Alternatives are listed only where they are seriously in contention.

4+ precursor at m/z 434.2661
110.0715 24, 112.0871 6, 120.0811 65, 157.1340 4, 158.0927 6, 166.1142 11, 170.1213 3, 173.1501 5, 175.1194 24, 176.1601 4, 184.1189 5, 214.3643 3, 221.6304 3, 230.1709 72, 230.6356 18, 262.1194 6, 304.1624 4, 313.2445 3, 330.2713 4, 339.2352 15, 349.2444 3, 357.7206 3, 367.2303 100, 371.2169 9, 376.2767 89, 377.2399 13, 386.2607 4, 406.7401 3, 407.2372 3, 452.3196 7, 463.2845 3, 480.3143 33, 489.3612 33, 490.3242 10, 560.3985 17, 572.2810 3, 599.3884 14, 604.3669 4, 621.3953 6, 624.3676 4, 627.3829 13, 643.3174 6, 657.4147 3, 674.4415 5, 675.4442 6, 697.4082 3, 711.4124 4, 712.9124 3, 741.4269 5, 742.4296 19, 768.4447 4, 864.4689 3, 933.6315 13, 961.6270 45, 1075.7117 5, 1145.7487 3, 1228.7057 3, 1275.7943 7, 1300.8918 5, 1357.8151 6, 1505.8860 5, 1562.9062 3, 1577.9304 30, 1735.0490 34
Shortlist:
  [TMT6plex]-FLNK[TMT6plex]LAEERR: 99%
Modifications: a TMT 6/10/11-plex tag on the N-terminus and a TMT 6/10/11-plex tag on K4; Elemental formula: C72[13C]8H134N20[15N]2O20; Calculated mass: 1733.0354 Da; Cleavages seen: 8 of 9; Protein: Matrin-3 (MATR3, P43243); Protein's organism: Homo sapiens; Measured neutral mass: 1733.035 Da; Order taken from the database: L5-A6
Ions assigned: R-NH3 immonium = 112.0871, F immonium = 120.0811, y(1)-NH3 = 158.0927, y(2) 2+ = 166.1142, y(1) = 175.1194, y(3)-H2O 2+ = 221.6304, intact tag = 230.1709, y(3) 2+ = 230.6356, a(1) = 349.2444, b(1) = 377.2399, b(2) = 490.3242, y(4)-NH3 = 572.2810, b(3) = 604.3669, y(5)-NH3 = 643.3174, a(4) = 933.6315, b(4) = 961.6270, b(6) = 1145.7487, y(9) = 1357.8151

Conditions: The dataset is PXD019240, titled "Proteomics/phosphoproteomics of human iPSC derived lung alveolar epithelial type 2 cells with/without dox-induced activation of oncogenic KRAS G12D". Sample organism: Homo sapiens. Conditions of this sample: strain: iPSC line with NKX2-1 GFP and SFTPC tdTomato reporters; material: iPSC-derived alveolar epithelial type 2 cells; genotype: doxycycline-inducible KRAS G12D in AAVS1; extract: whole proteome; tmt mix: doxycycline vs vehicle. The protease used was trypsin. Acquired on Q Exactive HF-X. Fragments with a clear isotope pattern were recalculated as singly charged ions.